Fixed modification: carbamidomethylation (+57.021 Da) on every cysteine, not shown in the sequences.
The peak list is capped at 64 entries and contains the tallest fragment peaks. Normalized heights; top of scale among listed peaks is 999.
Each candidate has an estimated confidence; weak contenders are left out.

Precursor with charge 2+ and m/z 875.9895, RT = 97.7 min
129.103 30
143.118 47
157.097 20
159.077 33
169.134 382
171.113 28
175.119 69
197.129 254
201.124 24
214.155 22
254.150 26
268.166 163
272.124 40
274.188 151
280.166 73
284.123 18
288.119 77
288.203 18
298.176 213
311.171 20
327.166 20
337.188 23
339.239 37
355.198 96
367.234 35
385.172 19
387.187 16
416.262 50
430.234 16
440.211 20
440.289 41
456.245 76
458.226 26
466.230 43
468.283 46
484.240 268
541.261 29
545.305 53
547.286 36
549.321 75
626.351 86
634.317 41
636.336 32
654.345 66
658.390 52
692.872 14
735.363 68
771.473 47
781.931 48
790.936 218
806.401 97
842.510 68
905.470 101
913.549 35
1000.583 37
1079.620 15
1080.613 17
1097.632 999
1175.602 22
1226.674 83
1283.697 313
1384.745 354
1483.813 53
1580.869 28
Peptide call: GLPVTGEPSAALLEQLR
Reliability: very strong, 99%
Mods: none | Formula: C77H131N21O25 | Theoretical neutral mass: 1749.9625 Da | Mass error: +1.1 ppm | Intensity explained: 84% | Bonds covered: 15 of 16 | Source protein: Lytic murein transglycosylase (Pden_1653, A1B2K6) | Protein positions: 406-422 | Protein's organism: Paracoccus denitrificans | Observed mass: 1749.964 Da
Fragment matches: 175.12 y1+ | 288.20 y2+ | 416.26 y3+ | 545.31 y4+ | 658.39 y5+ | 771.47 y6+ | 842.51 y7+ | 913.55 y8+ | 1000.58 y9+ | 1097.63 y10+ | 549.32 y10++ | 1226.67 y11+ | 1283.70 y12+ | 1384.75 y13+ | 692.87 y13++ | 1483.81 y14+ | 1580.87 y15+ | 790.94 y15++ | 171.11 b2+ | 268.17 b3+ | 367.23 b4+ | 468.28 b5+ | 654.35 b7+ | 1079.62 y10-H2O+ | 1080.61 y10-NH3+ | 781.93 y15-H2O++ | 636.34 b7-H2O+ | 143.12 a2+ | 339.24 a4+ | 440.29 a5+ | 626.35 a7+ | 159.08 int. TG | 169.13 int. PV-CO | 197.13 int. PV | 201.12 int. VT | 280.17 int. PVT-H2O | 284.12 int. GEP | 288.12 int. TGE | 298.18 int. PVT | 327.17 int. PSAA | 355.20 int. PVTG | 385.17 int. TGEP | 387.19 int. VTGE | 484.24 int. PVTGE

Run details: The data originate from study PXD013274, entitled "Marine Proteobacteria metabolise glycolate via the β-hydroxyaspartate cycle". Sample origin: Paracoccus denitrificans PD1222. Recorded for this sample: strain: PD1222; material: cells; time: mid-exponential phase; extract: SDS lysate, tryptic peptides (SP3). Proteolysis: trypsin. The spectra were recorded on Q Exactive.